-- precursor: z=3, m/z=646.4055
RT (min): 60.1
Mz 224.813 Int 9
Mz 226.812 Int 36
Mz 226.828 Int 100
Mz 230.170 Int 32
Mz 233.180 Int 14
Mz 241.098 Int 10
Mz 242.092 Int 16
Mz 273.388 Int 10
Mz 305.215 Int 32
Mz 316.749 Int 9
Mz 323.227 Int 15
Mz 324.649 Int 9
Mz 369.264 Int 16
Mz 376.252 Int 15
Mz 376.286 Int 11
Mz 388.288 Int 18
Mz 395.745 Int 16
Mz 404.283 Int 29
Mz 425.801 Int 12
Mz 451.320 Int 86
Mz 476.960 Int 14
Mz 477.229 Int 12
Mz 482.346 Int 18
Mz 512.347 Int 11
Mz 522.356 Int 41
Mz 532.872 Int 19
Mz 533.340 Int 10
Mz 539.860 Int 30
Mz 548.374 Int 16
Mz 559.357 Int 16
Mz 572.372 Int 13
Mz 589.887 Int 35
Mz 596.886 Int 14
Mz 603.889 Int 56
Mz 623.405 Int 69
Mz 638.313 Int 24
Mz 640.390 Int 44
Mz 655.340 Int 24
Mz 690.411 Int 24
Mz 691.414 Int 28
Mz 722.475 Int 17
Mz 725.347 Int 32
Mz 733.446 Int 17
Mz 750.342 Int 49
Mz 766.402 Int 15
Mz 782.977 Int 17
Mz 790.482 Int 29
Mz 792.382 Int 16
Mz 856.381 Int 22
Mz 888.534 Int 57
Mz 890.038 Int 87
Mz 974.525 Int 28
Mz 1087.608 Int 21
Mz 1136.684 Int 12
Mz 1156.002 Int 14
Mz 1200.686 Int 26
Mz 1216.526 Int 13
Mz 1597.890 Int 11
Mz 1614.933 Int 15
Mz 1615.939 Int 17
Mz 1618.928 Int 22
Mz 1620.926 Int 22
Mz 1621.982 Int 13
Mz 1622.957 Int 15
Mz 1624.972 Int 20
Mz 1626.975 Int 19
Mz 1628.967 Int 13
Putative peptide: (+304.21)-K(+304.21)ILTQGESVVVR
P(correct): 90%
Chemical formula: C74[13C]14H155N19[15N]4O24
Calculated monoisotopic mass: 1936.1966 Da
Share of listed intensity explained: 16%
From protein: FecR protein domain-containing protein (Bd3031, Q6MIW4)
Residues: 181-192
Protein's organism: Bdellovibrio bacteriovorus
Neutral mass: 1936.195 Da
Residues whose order the peaks leave open: Q5-E7, V10-R12
Peak annotations:
mz,ion
640.39,parent-H2O^3+
305.22,intact tag
974.53,y_9
1200.69,y_11
1087.61,y_10
532.87,b_4^2+
482.35,b_3^2+
733.45,b_8^2+
782.98,b_9^2+
559.36,y_5
369.26,b_1^2+
425.80,b_2^2+

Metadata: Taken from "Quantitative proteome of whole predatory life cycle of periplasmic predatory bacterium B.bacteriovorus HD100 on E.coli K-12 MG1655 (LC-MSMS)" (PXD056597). Species: Bdellovibrio bacteriovorus HD100. Sample conditions: strain: HD100 and K-12 MG1655; material: cell pellet; genotype: wild type; medium: Ca/HEPES buffer. Digest: trypsin. Measured on Orbitrap Fusion Lumos.